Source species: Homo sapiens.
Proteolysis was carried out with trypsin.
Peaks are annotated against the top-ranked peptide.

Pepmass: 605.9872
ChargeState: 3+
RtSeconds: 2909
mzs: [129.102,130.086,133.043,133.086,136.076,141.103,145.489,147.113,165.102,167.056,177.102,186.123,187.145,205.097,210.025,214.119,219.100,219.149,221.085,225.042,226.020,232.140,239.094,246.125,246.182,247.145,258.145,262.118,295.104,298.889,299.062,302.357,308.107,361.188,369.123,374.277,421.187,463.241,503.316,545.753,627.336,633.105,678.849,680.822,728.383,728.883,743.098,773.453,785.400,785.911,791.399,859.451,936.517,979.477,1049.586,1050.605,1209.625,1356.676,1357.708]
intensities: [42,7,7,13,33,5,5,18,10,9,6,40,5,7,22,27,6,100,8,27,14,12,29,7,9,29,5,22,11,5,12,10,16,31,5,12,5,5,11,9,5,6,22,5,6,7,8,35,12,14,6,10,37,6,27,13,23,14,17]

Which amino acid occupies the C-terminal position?
Lysine (K).

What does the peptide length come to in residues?
15 residues in total.

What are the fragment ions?
y1	147.11
y2	246.18
y3	374.28
y4	503.32
y7	773.45
y8	936.52
y9	1049.59
y10	1209.63
y11	1356.68
y11²⁺	678.85
y12²⁺	728.38
y13²⁺	785.40
b2	247.15
b3	361.19
y1-H2O	129.10
y1-NH3	130.09
a2	219.15
int NV-CO	186.12
int NV	214.12
int EK	258.15
int FN	262.12
int FC(cam)	308.11
int FC(cam)L	421.19
Imm-C(cam)	133.04
Imm-Y	136.08
y12²⁺ 13C	728.88

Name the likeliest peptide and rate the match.
VFNVFC(cam)LYGNVEKVK [0.99]

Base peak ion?
That's a2 at m/z 219.149, in other words the first 2 residues (VF), charge 1+, minus CO.

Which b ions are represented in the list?
b2 and b3.